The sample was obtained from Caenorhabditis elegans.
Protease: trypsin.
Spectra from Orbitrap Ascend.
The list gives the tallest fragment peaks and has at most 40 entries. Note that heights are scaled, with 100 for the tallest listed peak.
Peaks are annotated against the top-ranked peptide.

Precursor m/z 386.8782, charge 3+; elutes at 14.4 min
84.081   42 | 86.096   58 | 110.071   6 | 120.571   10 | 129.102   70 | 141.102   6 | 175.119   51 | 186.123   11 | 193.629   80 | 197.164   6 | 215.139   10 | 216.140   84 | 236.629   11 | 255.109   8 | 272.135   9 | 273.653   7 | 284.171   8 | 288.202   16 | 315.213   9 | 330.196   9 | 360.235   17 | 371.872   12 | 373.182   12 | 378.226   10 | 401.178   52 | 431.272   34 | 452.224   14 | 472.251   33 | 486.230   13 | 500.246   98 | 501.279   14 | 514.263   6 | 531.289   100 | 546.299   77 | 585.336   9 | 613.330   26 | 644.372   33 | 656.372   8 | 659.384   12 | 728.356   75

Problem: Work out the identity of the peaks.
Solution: Imm-L/I 86.096; y1+ 175.119; y3++ 216.140; b2-NH3+ 255.109; b2+ 272.135; y4++ 273.653; y5++ 330.196; y2+ 360.235; a3+ 373.182; b3+ 401.178; y3+ 431.272; a4+ 472.251; b4+ 500.246; y4+ 546.299; a5+ 585.336; b5+ 613.330; y5+ 659.384; b6+ 728.356

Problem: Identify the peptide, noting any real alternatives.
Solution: DREVLDAK(+57.02)R
Assignment confidence: 0.90
Alternatives: none close

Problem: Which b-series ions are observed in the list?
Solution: b2, b3, b4, b5 and b6.

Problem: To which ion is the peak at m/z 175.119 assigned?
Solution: The ion y1+ gives the peak at m/z 175.119; it corresponds to the last residue (R), charge 1+.

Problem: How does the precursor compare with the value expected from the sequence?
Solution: The theoretical value, m/z 386.8790, yields a relative error of -2.2 ppm.

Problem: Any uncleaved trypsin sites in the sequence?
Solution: 1, on the C-terminal side of R2.